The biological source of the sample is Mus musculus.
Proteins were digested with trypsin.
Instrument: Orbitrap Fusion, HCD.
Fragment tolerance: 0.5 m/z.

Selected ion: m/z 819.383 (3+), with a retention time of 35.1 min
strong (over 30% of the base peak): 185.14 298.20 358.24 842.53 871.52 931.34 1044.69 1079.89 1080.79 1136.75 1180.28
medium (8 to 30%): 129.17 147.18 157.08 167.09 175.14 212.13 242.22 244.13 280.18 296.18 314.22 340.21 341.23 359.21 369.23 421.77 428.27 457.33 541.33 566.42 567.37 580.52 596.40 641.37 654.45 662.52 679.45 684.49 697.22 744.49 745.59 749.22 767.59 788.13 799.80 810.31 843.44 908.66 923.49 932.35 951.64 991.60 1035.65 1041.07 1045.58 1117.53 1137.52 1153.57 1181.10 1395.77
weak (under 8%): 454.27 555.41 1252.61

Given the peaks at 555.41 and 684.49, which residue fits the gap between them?
The two peaks differ by 129.08; this matches glutamate (E), residue mass 129.04.

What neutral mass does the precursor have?
It is 2455.127 Da, since (m/z − 1.00728) × 3 gives that value.

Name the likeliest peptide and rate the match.
PSLAGEETDRGEDLQNCPSVPNK, probability 99%

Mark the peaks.
  147.18 y1
  358.24 y3
  457.33 y4
  641.37 y6
  744.49 y7
  951.64 y17^2+
  1044.69 y19^2+
  1079.89 y20^2+
  1136.75 y21^2+
  1180.28 y22^2+
  185.14 b2
  298.20 b3
  369.23 b4
  555.41 b6
  684.49 b7
  679.45 b13^2+
  799.80 b15^2+
  908.66 b17^2+
  129.17 y1-H2O
  244.13 y2-NH3
  340.21 y3-H2O
  1035.65 y19-H2O^2+
  167.09 b2-H2O
  280.18 b3-H2O
  991.60 b19-H2O^2+
  1041.07 b20-H2O^2+
  157.08 a2
  341.23 y3-NH3 or a4
  359.21 y3 iso1

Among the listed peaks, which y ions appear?
y1, y3, y4, y6, y7, y17, y19, y20, y21 and y22.

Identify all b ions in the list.
b2, b3, b4, b6, b7, b13, b15 and b17.

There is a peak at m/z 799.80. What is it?
The annotation at m/z 799.80 is b15^2+, which stands for the first 15 residues (PSLAGEETDRGEDLQ), charge 2+.

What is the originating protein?
RIKEN cDNA 2900026A02 gene (2900026A02Rik, A0A1B0GR85), residues 110 to 132.